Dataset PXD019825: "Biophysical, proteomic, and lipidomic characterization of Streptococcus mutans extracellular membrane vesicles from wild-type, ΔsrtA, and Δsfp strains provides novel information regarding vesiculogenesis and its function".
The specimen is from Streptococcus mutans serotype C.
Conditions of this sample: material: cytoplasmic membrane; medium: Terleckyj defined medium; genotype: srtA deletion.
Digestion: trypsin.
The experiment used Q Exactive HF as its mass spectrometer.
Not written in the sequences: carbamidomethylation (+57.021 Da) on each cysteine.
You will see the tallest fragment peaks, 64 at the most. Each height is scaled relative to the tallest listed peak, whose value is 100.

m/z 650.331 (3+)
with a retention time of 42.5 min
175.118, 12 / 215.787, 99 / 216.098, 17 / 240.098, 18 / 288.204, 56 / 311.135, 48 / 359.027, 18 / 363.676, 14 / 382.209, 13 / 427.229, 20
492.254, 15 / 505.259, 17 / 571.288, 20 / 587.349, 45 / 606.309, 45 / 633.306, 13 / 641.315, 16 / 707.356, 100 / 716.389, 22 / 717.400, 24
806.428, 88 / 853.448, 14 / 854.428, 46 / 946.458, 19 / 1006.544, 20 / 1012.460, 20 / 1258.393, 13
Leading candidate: QQAVTESQASLVTTSEAAK
Estimated confidence: strong
Mods: none
Elemental formula: C80H137N23O33
Theoretical neutral mass: 1947.9749 Da
Matched intensity: 46%
Protein match: Glucosyltransferase-SI (gtfC, P13470)
Location: 45-63
Taxon: Streptococcus mutans
Measured neutral mass: 1947.971 Da
Annotation: int(SQ) 216.098, b2-NH3 240.098, b3-NH3 311.135, b4 427.229, y5 505.259, y6 606.309, y7 707.356, y8 806.428, y10 1006.544, b10-H2O 1012.460